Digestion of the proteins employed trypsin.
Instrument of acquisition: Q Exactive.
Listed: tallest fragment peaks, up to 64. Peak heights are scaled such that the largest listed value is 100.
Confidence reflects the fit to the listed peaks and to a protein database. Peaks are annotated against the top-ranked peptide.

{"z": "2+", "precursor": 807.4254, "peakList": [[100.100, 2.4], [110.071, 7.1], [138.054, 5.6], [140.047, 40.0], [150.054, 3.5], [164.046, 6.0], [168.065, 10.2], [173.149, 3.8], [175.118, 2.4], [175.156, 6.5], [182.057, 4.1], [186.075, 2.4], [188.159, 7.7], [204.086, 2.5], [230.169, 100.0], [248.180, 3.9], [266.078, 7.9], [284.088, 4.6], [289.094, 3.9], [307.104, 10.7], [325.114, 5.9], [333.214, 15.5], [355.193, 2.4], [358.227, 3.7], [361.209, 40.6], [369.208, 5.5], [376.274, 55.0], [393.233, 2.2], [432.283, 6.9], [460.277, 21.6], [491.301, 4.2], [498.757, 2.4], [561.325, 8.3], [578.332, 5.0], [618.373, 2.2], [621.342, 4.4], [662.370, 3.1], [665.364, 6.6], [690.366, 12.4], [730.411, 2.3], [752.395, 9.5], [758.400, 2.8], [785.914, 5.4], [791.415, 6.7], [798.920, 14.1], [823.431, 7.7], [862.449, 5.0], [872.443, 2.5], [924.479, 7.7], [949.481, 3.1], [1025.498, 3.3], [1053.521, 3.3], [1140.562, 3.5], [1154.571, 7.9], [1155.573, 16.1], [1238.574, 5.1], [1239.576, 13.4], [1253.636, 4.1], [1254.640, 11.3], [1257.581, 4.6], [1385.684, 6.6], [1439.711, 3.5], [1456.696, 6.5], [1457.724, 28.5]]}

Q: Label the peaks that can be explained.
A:
376.27 → y1 +K(tmt)
491.30 → y2 +D
578.33 → y3 +S
665.36 → y4 +S
752.40 → y5 +S
823.43 → y6 +A
924.48 → y7 +T
1053.52 → y8 +E
1154.57 → y9 +T
1253.64 → y10 +V
361.21 → b1 +(tmt)-M
460.28 → b2 +V
561.33 → b3 +T
690.37 → b4 +E
791.42 → b5 +T
862.45 → b6 +A
949.48 → b7 +S
1238.57 → b10 +SSD
333.21 → a1
432.28 → a2
662.37 → a4
230.17 → whole tag

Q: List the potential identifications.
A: (tmt)-MVTETASSSDK(tmt) - confident

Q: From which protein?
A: Uncharacterized protein (NEMVEDRAFT_v1g221377, A7T2H1), residues 649 to 659; the same sequence is also encoded elsewhere (other genes: 1).

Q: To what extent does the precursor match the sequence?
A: The deviation from the calculated m/z of 807.4265 is -1.3 ppm.

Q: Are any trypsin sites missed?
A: No.